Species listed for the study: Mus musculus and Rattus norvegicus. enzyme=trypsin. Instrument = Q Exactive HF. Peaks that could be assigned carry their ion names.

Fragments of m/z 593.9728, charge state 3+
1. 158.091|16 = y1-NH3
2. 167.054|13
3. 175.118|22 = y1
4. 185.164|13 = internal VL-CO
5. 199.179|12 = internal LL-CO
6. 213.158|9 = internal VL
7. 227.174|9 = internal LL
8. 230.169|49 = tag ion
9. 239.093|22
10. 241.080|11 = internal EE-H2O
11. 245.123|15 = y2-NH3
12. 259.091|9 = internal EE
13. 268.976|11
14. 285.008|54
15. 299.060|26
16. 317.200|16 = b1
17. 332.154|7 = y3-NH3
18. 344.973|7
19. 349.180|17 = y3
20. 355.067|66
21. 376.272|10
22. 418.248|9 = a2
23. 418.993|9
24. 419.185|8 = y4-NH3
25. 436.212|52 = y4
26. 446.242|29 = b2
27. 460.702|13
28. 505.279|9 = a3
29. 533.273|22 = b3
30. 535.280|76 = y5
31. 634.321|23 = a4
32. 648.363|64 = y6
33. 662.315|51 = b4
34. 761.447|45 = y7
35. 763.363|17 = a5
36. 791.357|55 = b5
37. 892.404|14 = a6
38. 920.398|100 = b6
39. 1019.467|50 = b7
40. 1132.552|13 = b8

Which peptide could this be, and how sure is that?
(+229.16)-SESEEEVLLVSSSR
Assignment confidence: 0.99
Could also be: none

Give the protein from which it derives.
Diphosphoinositol polyphosphate phosphohydrolase 1 (Nudt3, Q9JI46, Mus musculus), residues 28 to 41; the same sequence is also encoded elsewhere (other genes: 1).

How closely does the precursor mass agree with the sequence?
Calc. m/z 593.9773, error -7.6 ppm.

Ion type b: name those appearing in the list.
b1, b2, b3, b4, b5, b6, b7 and b8.